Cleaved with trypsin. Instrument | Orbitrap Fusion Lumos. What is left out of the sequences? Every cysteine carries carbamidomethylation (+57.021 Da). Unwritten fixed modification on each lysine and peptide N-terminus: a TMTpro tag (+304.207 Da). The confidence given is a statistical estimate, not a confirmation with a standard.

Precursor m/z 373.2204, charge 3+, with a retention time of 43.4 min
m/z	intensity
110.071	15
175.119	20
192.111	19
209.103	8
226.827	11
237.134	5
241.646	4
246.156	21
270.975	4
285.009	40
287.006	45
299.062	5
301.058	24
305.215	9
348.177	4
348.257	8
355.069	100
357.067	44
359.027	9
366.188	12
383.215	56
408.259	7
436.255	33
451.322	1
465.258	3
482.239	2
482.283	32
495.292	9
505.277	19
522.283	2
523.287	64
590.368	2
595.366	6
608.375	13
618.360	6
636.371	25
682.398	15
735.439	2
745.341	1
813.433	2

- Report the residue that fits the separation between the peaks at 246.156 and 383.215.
  Gap of 137.059 observed, consistent with residue mass 137.059 for histidine (H).

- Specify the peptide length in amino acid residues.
  7 residues long.

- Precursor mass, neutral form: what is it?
  1116.639 Da, calculated as (m/z − 1.00728) × 3.

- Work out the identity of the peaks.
  175.119 (y1 +R); 246.156 (y2 +A); 383.215 (y3 +H); 192.111 (y3^2); 482.283 (y4 +V); 241.646 (y4^2); 595.366 (y5 +L); 682.398 (y6 +S); 436.255 (b1 +M); 523.287 (b2 +S); 636.371 (b3 +L); 735.439 (b4 +V); 366.188 (y3-NH3); 465.258 (y4-NH3); 505.277 (b2-H2O); 618.360 (b3-H2O); 408.259 (a1); 495.292 (a2); 608.375 (a3); 209.103 (internal HA); 237.134 (internal VH); 110.071 (imm(H)); 305.215 (whole tag)

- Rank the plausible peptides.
  MSLVHAR
Certainty: confident, 99%
Alternative assignments: none close

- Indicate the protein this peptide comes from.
  Delta-aminolevulinic acid dehydratase (hemB, Q6MHU2), residues 163 to 169.

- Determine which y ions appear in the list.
  y1, y2, y3, y4, y5 and y6.

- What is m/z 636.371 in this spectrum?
  The m/z 636.371 peak is b3, meaning the first 3 residues (MSL), charge 1+.